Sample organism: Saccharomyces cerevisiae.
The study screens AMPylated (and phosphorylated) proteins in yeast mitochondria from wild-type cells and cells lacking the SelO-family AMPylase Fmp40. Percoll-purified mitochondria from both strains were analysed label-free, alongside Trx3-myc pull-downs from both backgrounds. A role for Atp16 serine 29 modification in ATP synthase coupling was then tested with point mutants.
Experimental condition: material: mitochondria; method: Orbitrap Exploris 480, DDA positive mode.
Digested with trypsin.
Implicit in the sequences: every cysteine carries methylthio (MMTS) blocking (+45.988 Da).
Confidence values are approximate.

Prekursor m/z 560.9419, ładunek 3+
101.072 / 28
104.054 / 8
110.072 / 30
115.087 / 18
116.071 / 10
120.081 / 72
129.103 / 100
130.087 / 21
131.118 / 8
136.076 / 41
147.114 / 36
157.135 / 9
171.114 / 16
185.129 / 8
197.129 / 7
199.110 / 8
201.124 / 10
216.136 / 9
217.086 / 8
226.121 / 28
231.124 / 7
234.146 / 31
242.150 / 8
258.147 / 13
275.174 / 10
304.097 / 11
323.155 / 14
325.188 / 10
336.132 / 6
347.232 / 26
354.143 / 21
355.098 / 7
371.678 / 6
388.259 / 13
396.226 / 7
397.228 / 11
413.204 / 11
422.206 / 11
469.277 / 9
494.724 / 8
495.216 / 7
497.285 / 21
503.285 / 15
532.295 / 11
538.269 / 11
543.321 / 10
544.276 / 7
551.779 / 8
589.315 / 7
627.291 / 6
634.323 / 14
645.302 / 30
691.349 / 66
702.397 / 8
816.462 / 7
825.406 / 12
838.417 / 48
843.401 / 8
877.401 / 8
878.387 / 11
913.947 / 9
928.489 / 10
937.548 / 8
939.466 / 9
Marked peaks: 147.114 (y1); 275.174 (y2); 388.259 (y3); 503.285 (y4); 634.323 (y5); 691.349 (y6); 838.417 (y7); 939.466 (y8); 645.302 (b5); 323.155 (b5++); 371.678 (b6++); 843.401 (b7); 422.206 (b7++); 129.103 (y1-H2O); 130.087 (y1-NH3); 258.147 (y2-NH3); 627.291 (b5-H2O); 413.204 (b7-H2O++); 171.114 (int PT-CO); 199.110 (int PT); 242.150 (int LQ); 304.097 (int GMD); 336.132 (int HTD-H2O); 354.143 (int HTD); 101.072 (imm. Q); 104.054 (imm. M); 110.072 (imm. H); 120.081 (imm. F); 136.076 (imm. Y)
Candidate peptides:
#1 YKHTDPTFGMDLQK, firm, 99%
Modifications: none
Elemental formula: C75H113N19O23S
Calculated monoisotopic mass: 1679.7977 Da
Cleavages seen: 9 of 13
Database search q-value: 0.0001
Taxon: Saccharomyces cerevisiae
Observed mass: 1679.804 Da
Stretches of unproven order: Y1-D5